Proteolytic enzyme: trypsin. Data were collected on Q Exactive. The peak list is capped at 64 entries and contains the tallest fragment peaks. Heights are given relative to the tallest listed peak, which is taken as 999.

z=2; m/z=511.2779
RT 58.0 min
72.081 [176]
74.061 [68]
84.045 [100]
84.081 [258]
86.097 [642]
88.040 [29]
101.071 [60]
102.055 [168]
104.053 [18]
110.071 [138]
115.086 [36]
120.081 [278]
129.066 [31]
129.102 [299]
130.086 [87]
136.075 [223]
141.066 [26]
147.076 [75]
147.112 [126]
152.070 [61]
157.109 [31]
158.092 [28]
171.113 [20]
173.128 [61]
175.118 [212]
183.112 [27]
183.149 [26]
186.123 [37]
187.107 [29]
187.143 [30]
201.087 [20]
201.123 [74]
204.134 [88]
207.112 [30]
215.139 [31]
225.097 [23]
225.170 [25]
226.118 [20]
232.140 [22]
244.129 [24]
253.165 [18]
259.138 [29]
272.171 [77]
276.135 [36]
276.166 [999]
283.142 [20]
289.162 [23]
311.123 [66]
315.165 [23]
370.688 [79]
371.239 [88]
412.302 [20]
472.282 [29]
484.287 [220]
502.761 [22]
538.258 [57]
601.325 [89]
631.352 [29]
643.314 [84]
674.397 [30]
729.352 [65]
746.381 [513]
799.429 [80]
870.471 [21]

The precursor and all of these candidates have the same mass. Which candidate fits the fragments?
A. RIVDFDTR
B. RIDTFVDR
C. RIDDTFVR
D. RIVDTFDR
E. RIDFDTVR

Candidate A, RIVDFDTR.

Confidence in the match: 85%
Identified fragments: [(175.118, "y1"), (276.166, "y2"), (538.258, "y4"), (484.287, "b4"), (631.352, "b5"), (746.381, "b6"), (157.109, "y1-H2O"), (158.092, "y1-NH3"), (259.138, "y2-NH3"), (253.165, "b2-NH3"), (729.352, "b6-NH3"), (502.761, "precursor-NH3(2+)"), (72.081, "imm. V"), (74.061, "imm. T"), (86.097, "imm. L/I"), (88.040, "imm. D"), (120.081, "imm. F")]